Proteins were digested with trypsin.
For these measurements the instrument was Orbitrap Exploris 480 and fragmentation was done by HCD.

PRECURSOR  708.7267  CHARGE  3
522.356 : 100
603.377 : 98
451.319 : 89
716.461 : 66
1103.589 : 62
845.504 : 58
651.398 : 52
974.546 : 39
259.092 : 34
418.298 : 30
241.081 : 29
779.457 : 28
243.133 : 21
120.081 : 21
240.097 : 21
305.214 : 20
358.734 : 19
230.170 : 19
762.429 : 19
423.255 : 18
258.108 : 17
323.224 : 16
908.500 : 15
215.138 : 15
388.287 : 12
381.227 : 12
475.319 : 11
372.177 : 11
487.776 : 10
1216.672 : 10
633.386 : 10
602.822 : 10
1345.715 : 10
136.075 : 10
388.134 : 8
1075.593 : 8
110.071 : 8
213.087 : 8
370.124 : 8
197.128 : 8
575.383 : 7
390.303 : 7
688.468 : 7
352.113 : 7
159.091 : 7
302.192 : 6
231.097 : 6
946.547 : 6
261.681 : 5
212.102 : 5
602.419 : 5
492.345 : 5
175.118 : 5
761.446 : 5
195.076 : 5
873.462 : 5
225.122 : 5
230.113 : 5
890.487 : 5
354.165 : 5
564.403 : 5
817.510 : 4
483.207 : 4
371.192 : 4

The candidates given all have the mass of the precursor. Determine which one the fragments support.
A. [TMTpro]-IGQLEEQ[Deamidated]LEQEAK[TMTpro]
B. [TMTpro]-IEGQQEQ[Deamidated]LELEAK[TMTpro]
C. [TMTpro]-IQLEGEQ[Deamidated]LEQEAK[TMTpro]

A

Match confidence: firm, 99%
Annotated peaks: 522.356 -> y2+ | 603.377 -> b3+ | 451.319 -> y1+ | 716.461 -> b4+ | 1103.589 -> b7+ | 845.504 -> b5+ | 651.398 -> y3+ | 974.546 -> b6+ | 259.092 -> internal-EE | 418.298 -> b1+ | 241.081 -> internal-EE-H2O | 779.457 -> y4+ | 243.133 -> internal-LE | 240.097 -> internal-EQ-H2O | 305.214 -> cleaved tag | 762.429 -> y4-NH3+ | 258.108 -> internal-EQ | 908.500 -> y5+ | 215.138 -> internal-LE-CO | 381.227 -> y4-H2O++ | 475.319 -> b2+ | 372.177 -> internal-LEE | 1216.672 -> b8+ | 633.386 -> y3-H2O+ | 1345.715 -> b9+ | 388.134 -> internal-EEQ[Deamidated] | 1075.593 -> a7+ | 370.124 -> internal-EEQ[Deamidated]-H2O | 575.383 -> a3+ | 390.303 -> a1+ | 688.468 -> a4+ | 231.097 -> internal-EE-CO | 946.547 -> a6+ | 261.681 -> y2++ | 761.446 -> y4-H2O+ | 225.122 -> internal-LE-H2O | 230.113 -> internal-EQ-CO | 890.487 -> y5-H2O+ | 354.165 -> internal-LEE-H2O | 817.510 -> a5+ | 371.192 -> internal-QLE